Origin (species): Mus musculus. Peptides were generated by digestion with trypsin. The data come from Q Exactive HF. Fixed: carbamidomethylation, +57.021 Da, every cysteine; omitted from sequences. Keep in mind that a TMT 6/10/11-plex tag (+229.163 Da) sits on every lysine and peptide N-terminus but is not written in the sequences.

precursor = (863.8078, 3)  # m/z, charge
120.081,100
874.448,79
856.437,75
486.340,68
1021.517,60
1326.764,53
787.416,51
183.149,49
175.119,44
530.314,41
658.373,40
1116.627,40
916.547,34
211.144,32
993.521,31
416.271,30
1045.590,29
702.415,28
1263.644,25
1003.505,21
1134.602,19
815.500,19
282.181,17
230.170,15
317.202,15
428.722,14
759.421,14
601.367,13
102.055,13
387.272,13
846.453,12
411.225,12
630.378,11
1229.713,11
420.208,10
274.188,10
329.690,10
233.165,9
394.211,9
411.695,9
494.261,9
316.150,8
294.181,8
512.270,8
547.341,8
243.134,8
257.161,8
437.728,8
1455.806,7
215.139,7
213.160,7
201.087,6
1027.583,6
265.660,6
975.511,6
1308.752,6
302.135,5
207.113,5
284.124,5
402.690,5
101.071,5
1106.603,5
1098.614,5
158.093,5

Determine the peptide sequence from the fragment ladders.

The precursor's neutral mass is 2588.402 Da, given m/z 863.8078 and charge 3+.

y series from the C-terminal end, starting value H2O + H+ (19.018):
y1 175.119: +156.101 = R
y2 274.188: +99.069 = V
y3 387.272: +113.084 = L/I
y4 486.340: +99.068 = V
y5 601.367: +115.027 = D
y6 702.415: +101.048 = T
y7 815.500: +113.085 = L/I
y8 916.547: +101.047 = T
y9 1045.590: +129.043 = E
y10 1116.627: +71.037 = A
y11 1229.713: +113.086 = L/I
y12 1326.764: +97.051 = P
y13 1455.806: +129.042 = E
Step from the final y ion to the whole peptide (MH+): 1133.60 = a gap (residues unknown)

Series: b; read from: N-terminus; start: a proton (1.007):
b1 317.202: +316.195 = S with the terminal +229.16
b2 416.271: +99.069 = V
b3 530.314: +114.043 = N
b4 658.373: +128.059 = Q
b5 787.416: +129.043 = E
b6 874.448: +87.032 = S
b7 1021.517: +147.069 = F
b8 1134.602: +113.085 = L/I
b9 1263.644: +129.042 = E

The peptide SVNQESFIEPLAETITDVLVR is the match, with a theoretical mass of 2588.390 Da. Note that the steps do not separate L from I.

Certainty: secure
Fragment annotation:
mz,ion
175.119,y_1 +R
274.188,y_2 +V
387.272,y_3 +L
486.340,y_4 +V
601.367,y_5 +D
702.415,y_6 +T
815.500,y_7 +I
916.547,y_8 +T
1045.590,y_9 +E
1116.627,y_10 +A
1229.713,y_11 +L
1326.764,y_12 +P
1455.806,y_13 +E
317.202,b_1 +S
416.271,b_2 +V
530.314,b_3 +N
658.373,b_4 +Q
787.416,b_5 +E
874.448,b_6 +S
1021.517,b_7 +F
1134.602,b_8 +I
1263.644,b_9 +E
158.093,y_1-NH3
257.161,y_2-NH3
1027.583,y_9-H2O
1098.614,y_10-H2O
1308.752,y_12-H2O
856.437,b_6-H2O
1003.505,b_7-H2O
630.378,a_4
759.421,a_5
846.453,a_6
993.521,a_7
1106.603,a_8
183.149,int. PL-CO
201.087,int. AE
211.144,int. PL
213.160,int. VL
215.139,int. TI
243.134,int. IE
282.181,int. PLA
284.124,int. AET-H2O
302.135,int. AET
316.150,int. TDV
411.225,int. EPLA
512.270,int. PLAET
101.071,Imm-Q
102.055,Imm-E
120.081,Imm-F
230.170,intact tag